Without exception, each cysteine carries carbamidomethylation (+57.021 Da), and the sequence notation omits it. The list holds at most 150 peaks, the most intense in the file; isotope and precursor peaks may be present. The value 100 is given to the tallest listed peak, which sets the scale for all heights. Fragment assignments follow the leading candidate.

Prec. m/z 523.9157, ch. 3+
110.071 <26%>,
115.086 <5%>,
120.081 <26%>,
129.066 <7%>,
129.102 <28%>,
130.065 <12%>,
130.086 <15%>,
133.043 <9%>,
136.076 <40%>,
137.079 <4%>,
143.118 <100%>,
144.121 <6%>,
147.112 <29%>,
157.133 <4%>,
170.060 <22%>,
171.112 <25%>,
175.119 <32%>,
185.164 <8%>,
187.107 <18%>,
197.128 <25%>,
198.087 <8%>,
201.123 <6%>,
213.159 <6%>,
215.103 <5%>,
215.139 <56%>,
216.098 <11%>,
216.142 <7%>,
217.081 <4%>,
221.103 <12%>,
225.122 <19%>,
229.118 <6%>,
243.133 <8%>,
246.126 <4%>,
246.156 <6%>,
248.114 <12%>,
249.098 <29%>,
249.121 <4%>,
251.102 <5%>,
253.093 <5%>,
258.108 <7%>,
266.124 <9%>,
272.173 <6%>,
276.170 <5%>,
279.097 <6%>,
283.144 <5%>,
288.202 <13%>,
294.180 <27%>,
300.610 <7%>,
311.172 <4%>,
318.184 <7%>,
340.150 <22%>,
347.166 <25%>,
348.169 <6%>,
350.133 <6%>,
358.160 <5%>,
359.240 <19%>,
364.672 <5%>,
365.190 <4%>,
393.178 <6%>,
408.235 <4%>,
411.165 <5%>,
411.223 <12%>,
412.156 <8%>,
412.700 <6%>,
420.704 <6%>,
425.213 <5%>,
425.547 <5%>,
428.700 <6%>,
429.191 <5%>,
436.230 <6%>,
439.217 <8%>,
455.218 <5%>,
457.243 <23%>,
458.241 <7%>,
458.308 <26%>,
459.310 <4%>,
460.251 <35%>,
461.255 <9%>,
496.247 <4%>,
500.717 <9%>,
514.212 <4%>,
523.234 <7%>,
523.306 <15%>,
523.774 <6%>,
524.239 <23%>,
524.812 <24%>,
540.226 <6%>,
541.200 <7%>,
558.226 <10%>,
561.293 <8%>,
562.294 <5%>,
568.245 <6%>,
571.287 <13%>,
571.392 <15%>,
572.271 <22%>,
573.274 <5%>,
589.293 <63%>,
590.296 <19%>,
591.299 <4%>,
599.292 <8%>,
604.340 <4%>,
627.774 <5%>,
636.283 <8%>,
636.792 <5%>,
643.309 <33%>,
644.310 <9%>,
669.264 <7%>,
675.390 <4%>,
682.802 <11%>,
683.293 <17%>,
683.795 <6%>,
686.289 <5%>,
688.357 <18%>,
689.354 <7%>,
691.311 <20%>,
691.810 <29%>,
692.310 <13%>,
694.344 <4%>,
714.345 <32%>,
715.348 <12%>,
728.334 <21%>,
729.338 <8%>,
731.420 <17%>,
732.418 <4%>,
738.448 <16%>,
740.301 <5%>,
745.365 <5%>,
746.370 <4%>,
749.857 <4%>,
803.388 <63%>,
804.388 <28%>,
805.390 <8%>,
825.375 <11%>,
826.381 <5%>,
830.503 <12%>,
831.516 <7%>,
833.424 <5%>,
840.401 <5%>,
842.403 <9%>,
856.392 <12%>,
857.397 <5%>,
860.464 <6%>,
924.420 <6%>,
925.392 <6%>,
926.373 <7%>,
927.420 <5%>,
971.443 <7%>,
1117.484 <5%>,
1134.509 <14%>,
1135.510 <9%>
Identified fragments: immonium H at 110.071; immonium F at 120.081; y1-H2O at 129.102; y1-NH3 at 130.086; immonium Y at 136.076; immonium Y isotope at 137.079; a2 at 143.118; a2 isotope at 144.121; y1 at 147.112; b2 at 171.112; AAD internal at 258.108; y2-H2O at 276.170; y2 at 294.180; ADY internal at 350.133; b6++ at 364.672; VQH internal at 365.190; a4 at 408.235; y7-H2O++ at 412.700; b7++ at 428.700; QHY internal at 429.191; b4 at 436.230; b8-H2O++ at 455.218; y3 at 457.243; QHYE internal at 558.226; y4 at 572.271; y4 isotope at 573.274; b5 at 599.292; y10-NH3++ at 627.774; y10++ at 636.283; y5 at 643.309; y5 isotope at 644.310; y11-H2O++ at 691.311; y11-NH3++ at 691.810; y11-NH3++ isotope at 692.310; y6 at 714.345; y6 isotope at 715.348; b6 at 728.334; b6 isotope at 729.338; y12++ at 749.857; y7-NH3 at 825.375; y7-NH3 isotope at 826.381; y7 at 842.403; b7 at 856.392; b7 isotope at 857.397; y8 at 971.443; y9-NH3 at 1117.484; y9 at 1134.509; y9 isotope at 1135.510
Plausible peptides:
  AVQHYEQAADYFK	very high, 99%
Mods: none
Formula: C72H100N18O22
Bonds covered: 12 of 12
Neutral mass: 1568.725 Da

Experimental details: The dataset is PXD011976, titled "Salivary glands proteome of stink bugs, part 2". This sample is of Nezara viridula origin. The sample: material: salivary glands; sex and stage: mature female; extract: soluble protein extract, trypsin digest. Enzyme: trypsin. Spectra from Q Exactive Plus.